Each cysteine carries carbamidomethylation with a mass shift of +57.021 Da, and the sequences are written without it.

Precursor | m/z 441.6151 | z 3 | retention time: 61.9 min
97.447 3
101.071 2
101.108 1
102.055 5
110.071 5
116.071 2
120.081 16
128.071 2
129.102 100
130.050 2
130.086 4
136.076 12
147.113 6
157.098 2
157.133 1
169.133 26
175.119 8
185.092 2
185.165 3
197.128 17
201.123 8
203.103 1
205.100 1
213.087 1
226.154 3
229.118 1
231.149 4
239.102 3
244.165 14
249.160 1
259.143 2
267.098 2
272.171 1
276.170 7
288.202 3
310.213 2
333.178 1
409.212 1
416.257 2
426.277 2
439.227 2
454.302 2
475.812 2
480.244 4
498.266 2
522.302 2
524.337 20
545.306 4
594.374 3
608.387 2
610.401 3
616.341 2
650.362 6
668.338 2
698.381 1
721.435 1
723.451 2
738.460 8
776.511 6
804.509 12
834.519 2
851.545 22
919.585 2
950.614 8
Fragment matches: 101.071: imm. Q; 101.108: imm. K; 120.081: imm. F; 129.102: y1-H2O; 130.086: y1-NH3; 147.113: y1; 226.154: y2-H2O; 244.165: y2; 259.143: b2-NH3; 276.170: b2; 310.213: internal PVI; 426.277: y7++; 454.302: y4; 475.812: y8++; 524.337: y9++; 594.374: internal PVIQR; 610.401: y5; 721.435: y6-NH3; 738.460: y6; 834.519: y7-NH3; 851.545: y7; 950.614: y8
Candidates: {"FKPVIQRPLPK": "99%"}
Mods: none
Chemical formula: C64H107N17O13
Monoisotopic mass: 1321.8234 Da
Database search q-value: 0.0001
Measured neutral mass: 1321.823 Da
Stretches of unproven order: F1-K2, P8-L9

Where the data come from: organism=Mus musculus. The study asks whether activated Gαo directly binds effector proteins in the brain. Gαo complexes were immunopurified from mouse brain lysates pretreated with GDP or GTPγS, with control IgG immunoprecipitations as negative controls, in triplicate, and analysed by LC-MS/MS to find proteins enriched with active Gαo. Experimental condition: material: whole brain lysate immunoprecipitate; treatment: anti-Gαo IP, GDP; dose: 100 µM nucleotide; extract: gel plug in-gel tryptic digest. Cleavage enzyme: trypsin. Acquisition details: instrument Q Exactive Plus, fragmentation HCD.